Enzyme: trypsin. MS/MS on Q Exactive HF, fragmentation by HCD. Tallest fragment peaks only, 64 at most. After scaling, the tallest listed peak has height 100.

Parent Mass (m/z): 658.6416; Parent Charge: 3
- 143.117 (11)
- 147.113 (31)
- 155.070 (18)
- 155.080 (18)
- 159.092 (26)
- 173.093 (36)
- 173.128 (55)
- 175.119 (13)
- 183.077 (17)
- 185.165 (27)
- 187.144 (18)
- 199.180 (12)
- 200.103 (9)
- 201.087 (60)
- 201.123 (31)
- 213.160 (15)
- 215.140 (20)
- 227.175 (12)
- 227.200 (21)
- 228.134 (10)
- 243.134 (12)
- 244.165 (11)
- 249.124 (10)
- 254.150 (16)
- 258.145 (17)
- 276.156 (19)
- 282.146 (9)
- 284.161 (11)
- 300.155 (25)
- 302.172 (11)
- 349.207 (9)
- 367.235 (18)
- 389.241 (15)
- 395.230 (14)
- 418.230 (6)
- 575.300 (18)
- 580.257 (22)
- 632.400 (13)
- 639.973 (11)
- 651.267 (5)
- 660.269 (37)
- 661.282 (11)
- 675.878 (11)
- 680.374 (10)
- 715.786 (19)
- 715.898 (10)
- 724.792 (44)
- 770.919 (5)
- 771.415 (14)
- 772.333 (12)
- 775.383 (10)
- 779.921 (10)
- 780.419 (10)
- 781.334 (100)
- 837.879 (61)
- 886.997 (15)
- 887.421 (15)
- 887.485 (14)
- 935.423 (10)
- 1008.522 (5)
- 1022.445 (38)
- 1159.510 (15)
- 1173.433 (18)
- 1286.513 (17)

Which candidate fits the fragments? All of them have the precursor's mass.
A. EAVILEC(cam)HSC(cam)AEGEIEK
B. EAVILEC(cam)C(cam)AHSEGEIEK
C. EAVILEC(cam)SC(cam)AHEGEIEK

A, that is, EAVILEC(cam)HSC(cam)AEGEIEK.

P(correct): 0.99
Marked peaks:
147.113,y1
173.093,a2
183.077,b2-H2O
185.165,VI-CO internal
199.180,IL-CO internal
201.087,b2
213.160,VI internal
215.140,LE-CO internal
227.175,IL internal
243.134,LE internal
258.145,y2-H2O
276.156,y2
282.146,b3-H2O
300.155,b3
389.241,y3
395.230,b4-H2O
575.300,y5
580.257,y10²⁺
651.267,y11-H2O²⁺
660.269,y11²⁺
715.786,y12-H2O²⁺
724.792,y12²⁺
772.333,y13-H2O²⁺
775.383,y7
781.334,y13²⁺
837.879,y14²⁺
887.421,y15²⁺
935.423,y8
1022.445,y9
1159.510,y10